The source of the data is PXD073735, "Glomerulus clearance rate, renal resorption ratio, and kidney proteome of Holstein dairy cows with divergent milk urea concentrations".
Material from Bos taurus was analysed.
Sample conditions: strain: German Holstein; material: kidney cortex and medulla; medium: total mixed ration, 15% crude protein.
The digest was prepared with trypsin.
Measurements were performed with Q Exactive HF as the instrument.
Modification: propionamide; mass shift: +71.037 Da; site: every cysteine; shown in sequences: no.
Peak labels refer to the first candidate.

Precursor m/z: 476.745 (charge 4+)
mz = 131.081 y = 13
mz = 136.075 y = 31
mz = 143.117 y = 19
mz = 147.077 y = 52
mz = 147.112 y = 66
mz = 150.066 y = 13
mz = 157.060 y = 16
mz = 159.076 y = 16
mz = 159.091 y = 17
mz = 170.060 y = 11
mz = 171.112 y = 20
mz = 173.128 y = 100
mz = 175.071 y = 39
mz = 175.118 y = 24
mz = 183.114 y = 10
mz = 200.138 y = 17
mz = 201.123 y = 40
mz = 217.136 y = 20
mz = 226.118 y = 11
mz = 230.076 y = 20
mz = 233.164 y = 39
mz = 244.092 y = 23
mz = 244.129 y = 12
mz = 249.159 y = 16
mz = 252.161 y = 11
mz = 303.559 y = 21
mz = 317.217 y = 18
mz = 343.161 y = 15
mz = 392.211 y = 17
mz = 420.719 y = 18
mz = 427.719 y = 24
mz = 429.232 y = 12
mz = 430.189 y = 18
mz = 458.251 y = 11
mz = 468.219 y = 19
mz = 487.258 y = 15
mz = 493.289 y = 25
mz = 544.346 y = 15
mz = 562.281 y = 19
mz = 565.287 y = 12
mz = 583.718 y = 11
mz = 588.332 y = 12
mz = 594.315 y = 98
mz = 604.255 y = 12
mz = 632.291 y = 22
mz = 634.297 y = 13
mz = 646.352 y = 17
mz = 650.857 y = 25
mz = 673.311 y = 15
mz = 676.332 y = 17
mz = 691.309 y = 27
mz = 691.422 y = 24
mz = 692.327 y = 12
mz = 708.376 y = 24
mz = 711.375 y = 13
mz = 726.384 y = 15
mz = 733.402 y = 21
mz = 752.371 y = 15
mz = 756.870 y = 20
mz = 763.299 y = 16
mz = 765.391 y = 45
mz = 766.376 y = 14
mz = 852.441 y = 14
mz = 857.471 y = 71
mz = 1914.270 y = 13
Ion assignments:
- y1, 147.112
- y7, 857.471
- y8^2, 493.289
- y10^2, 594.315
- y11^2, 650.857
- y12^2, 708.376
- y13^2, 765.391
- b2, 175.071
- b6, 604.255
- b2-H2O, 157.060
- b3-H2O, 244.092
- a2, 147.077
- LND internal, 343.161
- SLND internal, 430.189
Best hit: SSSLNDISDKPEKDQLK [99%]
Modified residues: none
Intensity explained: 35%
Bond coverage: 8 of 16
From protein: Electrogenic sodium bicarbonate cotransporter 1 (SLC4A4, Q9GL77)
Organism: Bos taurus
Neutral mass: 1902.951 Da
Termini: one end was not made by the enzyme
Order not fixed by the main ion series: S3-L4, S8-D9, P11-L16